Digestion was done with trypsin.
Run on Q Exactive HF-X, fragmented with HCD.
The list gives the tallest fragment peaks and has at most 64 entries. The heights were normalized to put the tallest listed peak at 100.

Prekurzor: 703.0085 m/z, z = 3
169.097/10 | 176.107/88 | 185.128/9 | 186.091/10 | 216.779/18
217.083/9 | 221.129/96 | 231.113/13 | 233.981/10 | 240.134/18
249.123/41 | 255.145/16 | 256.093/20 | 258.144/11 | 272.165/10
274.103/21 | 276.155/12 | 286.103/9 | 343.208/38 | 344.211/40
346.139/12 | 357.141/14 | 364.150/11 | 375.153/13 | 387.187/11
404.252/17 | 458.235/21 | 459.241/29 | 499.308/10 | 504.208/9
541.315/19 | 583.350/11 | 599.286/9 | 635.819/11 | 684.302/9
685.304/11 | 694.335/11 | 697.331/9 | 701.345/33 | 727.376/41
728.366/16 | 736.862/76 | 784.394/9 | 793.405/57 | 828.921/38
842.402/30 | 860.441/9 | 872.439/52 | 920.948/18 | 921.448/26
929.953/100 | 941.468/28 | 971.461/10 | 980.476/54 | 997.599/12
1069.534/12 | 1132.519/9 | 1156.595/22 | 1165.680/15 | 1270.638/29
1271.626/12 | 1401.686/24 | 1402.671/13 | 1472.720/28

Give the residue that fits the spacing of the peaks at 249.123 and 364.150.
Between the peaks lies a gap of 115.027, matching aspartate (D), for which the residue mass is 115.027.

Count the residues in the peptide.
Peptide length = 19 residues.

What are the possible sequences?
FTDSAIAMNSKVN[+0.9840]GEHKEK, 98%

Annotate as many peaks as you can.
[(929.953, "y17²⁺"), (221.129, "a2"), (736.862, "y13²⁺"), (793.405, "y14²⁺"), (980.476, "y18²⁺"), (872.439, "y16²⁺"), (249.123, "b2"), (727.376, "y6"), (828.921, "y15²⁺"), (701.345, "y12²⁺"), (842.402, "y7"), (1270.638, "y11"), (1472.720, "y13"), (941.468, "y8"), (921.448, "y17-NH3²⁺"), (1401.686, "y12"), (1156.595, "y10"), (274.103, "internal DSA"), (256.093, "internal DSA-H2O"), (541.315, "y4"), (920.948, "y17-H2O²⁺"), (404.252, "y3"), (231.113, "b2-H2O"), (375.153, "internal TDSA"), (276.155, "y2"), (346.139, "b3-H2O"), (387.187, "internal DSAI"), (635.819, "y11²⁺"), (364.150, "b3"), (258.144, "y2-H2O"), (971.461, "y18-H2O²⁺"), (784.394, "y14-H2O²⁺"), (504.208, "b5-H2O"), (697.331, "precursor-NH3³⁺"), (217.083, "internal TD"), (185.128, "internal AI")]